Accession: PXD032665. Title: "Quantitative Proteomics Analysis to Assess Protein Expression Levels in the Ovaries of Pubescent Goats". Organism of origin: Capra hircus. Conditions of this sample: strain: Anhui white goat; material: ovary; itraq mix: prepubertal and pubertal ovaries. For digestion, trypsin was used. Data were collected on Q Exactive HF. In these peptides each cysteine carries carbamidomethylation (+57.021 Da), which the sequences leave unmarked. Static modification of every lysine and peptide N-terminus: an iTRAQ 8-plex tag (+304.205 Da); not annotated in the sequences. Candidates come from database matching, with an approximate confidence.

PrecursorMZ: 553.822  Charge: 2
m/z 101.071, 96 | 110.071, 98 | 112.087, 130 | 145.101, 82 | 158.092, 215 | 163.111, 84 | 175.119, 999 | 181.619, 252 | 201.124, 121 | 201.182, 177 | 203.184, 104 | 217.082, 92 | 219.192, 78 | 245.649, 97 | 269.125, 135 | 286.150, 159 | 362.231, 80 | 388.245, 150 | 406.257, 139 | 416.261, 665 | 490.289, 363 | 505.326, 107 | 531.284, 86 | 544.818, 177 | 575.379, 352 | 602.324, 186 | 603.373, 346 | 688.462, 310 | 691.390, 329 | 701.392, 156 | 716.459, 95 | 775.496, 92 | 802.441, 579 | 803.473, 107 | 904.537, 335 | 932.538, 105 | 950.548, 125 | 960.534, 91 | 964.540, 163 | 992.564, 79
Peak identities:
175.12 y1
416.26 y3
531.28 y4
602.32 y5
701.39 y6
406.26 b1
505.33 b2
691.39 b4
932.54 b6
158.09 y1-NH3
286.15 y2-NH3
904.54 a6
544.82 precursor-H2O++
101.07 imm Q
112.09 imm R-NH3
Match: TVADLQR
ID confidence: very high, 98%
Modified residues: only the fixed ones; Theoretical neutral mass: 1105.6398 Da; Share of listed intensity explained: 48%; Bond coverage: 5 of 6; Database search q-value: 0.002; Order not fixed by the main ion series: L5-Q6